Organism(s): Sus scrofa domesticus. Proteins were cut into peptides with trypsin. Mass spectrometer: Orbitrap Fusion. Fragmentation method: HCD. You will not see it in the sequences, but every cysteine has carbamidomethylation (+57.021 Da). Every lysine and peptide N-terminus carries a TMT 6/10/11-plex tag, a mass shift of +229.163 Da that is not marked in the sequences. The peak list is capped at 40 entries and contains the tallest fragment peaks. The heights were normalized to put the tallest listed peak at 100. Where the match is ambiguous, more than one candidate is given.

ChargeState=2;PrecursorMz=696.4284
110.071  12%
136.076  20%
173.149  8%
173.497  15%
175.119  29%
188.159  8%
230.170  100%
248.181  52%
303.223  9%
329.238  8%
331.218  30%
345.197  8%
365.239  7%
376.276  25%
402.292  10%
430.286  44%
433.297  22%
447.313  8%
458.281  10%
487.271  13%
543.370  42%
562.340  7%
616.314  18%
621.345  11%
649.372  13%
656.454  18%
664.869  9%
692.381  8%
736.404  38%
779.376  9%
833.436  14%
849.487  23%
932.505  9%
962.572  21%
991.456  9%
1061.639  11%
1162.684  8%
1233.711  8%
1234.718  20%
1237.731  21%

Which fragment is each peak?
- whole tag, 230.170
- a1, 303.223
- b1, 331.218
- y1, 376.276
- a2, 402.292
- b2, 430.286
- y2, 433.297
- b3, 543.370
- y3, 562.340
- y4, 649.372
- b4, 656.454
- y5, 736.404
- y6, 849.487
- y7, 962.572
- y8, 1061.639

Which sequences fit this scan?
TVLISSEGK
Estimated probability: 99%

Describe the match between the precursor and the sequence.
Calculation gives m/z 696.4291, hence an error of -1.1 ppm.